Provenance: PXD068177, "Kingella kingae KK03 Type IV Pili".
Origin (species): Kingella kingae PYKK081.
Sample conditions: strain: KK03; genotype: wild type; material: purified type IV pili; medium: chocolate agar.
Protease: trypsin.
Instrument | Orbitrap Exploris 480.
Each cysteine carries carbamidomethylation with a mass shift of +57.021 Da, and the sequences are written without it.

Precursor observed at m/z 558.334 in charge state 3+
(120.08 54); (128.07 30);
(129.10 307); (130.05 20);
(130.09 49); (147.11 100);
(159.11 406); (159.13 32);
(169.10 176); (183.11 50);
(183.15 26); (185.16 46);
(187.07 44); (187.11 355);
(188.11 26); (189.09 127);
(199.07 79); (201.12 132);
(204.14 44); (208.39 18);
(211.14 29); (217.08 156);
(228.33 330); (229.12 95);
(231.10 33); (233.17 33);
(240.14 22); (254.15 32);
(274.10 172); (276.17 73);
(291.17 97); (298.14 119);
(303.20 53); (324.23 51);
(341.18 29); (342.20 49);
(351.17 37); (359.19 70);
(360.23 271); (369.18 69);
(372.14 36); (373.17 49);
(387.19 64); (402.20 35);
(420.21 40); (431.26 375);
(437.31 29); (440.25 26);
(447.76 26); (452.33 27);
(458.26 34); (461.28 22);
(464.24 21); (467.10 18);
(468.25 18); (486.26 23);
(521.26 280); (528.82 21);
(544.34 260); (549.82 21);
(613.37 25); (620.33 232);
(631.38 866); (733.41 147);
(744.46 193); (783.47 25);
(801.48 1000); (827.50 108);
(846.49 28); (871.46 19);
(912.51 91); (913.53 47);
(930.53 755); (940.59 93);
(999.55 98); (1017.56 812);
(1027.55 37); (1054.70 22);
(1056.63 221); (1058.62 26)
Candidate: LDIFKPLILVTESGK 0.99
Chemical formula: C79H133N17O22; Matched intensity: 27%; Backbone bonds with an ion: 11 of 14; Protein's organism: Kingella kingae; Observed mass: 1671.980 Da
Matched peaks: 187.11 [y2-NH3], 129.10 [y1-H2O], 521.26 [y5], 620.33 [y6], 1056.63 [y10], 274.10 [internal-ESG], 733.41 [y7], 201.12 [a2], 827.50 [b7], 147.11 [y1], 291.17 [y3], 229.12 [b2], 940.59 [b8], 120.08 [immonium F], 324.23 [internal-PLI], 130.09 [y1-NH3], 342.20 [b3], 204.14 [y2], 420.21 [y4], 402.20 [y4-H2O], 437.31 [internal-PLIL], 846.49 [y8], 528.82 [y10++]
Further peaks fit a co-eluting peptide: VSEGLSLAGGVK/2 at m/z 558.82, with 303.20 [y3], 360.23 [y4], 373.17 [b4], 431.26 [y5], 486.26 [b5], 544.34 [y6], 631.38 [y7], 744.46 [y8], 801.48 [y9], 930.53 [y10], 1017.56 [y11]